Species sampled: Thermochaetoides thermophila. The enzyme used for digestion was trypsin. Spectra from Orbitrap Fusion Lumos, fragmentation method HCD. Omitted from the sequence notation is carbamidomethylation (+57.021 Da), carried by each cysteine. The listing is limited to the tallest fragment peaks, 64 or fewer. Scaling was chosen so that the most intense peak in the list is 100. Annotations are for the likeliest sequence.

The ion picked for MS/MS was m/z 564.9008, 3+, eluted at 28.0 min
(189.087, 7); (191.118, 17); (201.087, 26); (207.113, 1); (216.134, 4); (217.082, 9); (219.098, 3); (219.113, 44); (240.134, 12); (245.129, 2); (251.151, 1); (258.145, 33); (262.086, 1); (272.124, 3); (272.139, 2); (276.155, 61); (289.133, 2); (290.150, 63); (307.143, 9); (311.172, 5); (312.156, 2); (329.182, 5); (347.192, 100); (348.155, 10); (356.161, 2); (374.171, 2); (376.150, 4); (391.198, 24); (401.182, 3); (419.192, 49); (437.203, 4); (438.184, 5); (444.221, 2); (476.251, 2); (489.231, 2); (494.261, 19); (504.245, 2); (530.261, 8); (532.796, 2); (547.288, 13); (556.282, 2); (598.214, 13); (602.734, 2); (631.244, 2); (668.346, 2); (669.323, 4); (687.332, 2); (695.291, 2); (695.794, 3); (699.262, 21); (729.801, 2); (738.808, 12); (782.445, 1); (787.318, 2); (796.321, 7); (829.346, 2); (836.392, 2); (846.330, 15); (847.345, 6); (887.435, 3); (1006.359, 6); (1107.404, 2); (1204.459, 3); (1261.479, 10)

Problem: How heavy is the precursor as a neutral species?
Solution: From (m/z − 1.00728) × 3 we get 1691.681 Da.

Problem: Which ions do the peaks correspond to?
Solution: {"y2": 307.14, "y3": 438.18, "y4": 598.21, "y5": 699.26, "y6": 846.33, "y7": 1006.36, "y8": 1107.40, "y9": 1204.46, "y9(2+)": 602.73, "y10": 1261.48, "y10(2+)": 631.24, "y11(2+)": 695.29, "y12(2+)": 738.81, "y13(2+)": 796.32, "b2": 217.08, "b5": 489.23, "b7": 687.33, "y2-18": 289.13, "y12-18(2+)": 729.80, "y13-18(2+)": 787.32, "b7-18": 669.32, "b8-18": 829.35, "a2": 189.09, "y11(2+) isotope": 695.79}

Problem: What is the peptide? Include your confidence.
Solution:
1. TDSKGPTCFTCMCK	99%

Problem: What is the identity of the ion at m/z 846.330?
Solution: The peak at m/z 846.330 is assigned to y6, which represents the last 6 residues (FTCMCK), charge 1+.